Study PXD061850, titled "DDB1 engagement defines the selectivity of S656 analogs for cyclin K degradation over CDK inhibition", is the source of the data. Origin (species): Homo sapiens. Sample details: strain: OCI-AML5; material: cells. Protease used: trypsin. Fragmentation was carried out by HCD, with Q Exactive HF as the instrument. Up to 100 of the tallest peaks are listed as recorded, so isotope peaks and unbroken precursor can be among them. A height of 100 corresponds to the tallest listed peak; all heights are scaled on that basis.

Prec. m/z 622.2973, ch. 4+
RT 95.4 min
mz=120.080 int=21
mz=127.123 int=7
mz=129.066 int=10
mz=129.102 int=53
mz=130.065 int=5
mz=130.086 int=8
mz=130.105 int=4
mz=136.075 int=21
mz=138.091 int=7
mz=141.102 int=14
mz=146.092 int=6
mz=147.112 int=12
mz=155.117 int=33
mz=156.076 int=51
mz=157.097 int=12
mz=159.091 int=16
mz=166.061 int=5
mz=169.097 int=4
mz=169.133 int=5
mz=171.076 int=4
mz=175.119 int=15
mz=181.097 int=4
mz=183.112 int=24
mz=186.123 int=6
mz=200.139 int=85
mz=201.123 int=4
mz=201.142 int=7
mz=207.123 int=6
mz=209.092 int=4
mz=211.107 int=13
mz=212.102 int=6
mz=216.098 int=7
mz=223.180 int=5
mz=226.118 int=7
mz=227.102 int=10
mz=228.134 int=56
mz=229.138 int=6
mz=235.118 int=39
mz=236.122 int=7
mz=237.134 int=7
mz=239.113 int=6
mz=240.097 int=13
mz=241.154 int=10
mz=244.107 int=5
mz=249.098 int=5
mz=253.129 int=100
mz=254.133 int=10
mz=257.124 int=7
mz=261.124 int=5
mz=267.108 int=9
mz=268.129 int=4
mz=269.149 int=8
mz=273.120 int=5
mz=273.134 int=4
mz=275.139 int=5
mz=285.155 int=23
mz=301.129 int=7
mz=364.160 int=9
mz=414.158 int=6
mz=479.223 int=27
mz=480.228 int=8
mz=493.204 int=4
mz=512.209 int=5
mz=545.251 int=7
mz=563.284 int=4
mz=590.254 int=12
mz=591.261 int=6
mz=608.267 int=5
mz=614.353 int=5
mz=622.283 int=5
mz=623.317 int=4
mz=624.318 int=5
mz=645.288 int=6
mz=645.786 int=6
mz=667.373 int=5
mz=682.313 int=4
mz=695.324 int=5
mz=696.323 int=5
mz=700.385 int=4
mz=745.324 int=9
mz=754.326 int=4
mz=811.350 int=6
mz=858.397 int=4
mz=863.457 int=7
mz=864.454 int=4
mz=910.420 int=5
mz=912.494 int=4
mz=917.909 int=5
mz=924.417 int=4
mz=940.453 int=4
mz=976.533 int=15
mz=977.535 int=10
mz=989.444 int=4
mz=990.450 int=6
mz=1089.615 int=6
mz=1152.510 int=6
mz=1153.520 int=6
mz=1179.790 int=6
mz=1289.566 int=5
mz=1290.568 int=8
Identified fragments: 129.102 internal GV-CO | 130.105 internal GV-CO+i | 136.075 immonium Y | 156.076 y(1) | 157.097 internal GV | 159.091 immonium W | 200.139 a(2) | 201.142 a(2)+i | 209.092 internal EP-H2O | 211.107 b(2)-NH3 | 216.098 internal QS | 227.102 internal EP | 228.134 b(2) | 229.138 b(2)+i | 235.118 y(2)-H2O | 236.122 y(2)-H2O+i | 237.134 internal VH | 239.113 internal HE-CO | 244.107 internal GW | 249.098 internal HE-H2O | 253.129 y(2) | 254.133 y(2)+i | 257.124 internal QQ | 267.108 internal HE | 268.129 b(3)-NH3 | 273.120 internal SQG | 273.134 internal HY-CO | 285.155 b(3) | 301.129 internal HY | 364.160 y(3)-H2O | 479.223 y(4) | 480.228 y(4)+i | 493.204 internal HEPE | 545.251 internal HYMI | 590.254 y(5)-H2O | 591.261 y(5)-H2O+i | 608.267 y(5) | 645.288 y(10)^2 | 645.786 y(10)^2+i | 745.324 y(6) | 989.444 y(8) | 1152.510 y(9) | 1153.520 y(9)+i | 1289.566 y(10)
Call: NLGVQQSQGWVHYMIHEPEPH, 99%
Modified residues: none
Monoisotopic mass: 2485.1597 Da
Share of listed intensity explained: 63%
Bond coverage: 10 of 20
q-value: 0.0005
Source protein: Cyclin-dependent kinases regulatory subunit 1 (CKS1B, P61024)
Protein's organism: Homo sapiens
Measured neutral mass: 2485.160 Da
Cleavage: one end was not made by the enzyme
Order not fixed by the main ion series: N1-L2, V4-V11, M14-I15, P18-E19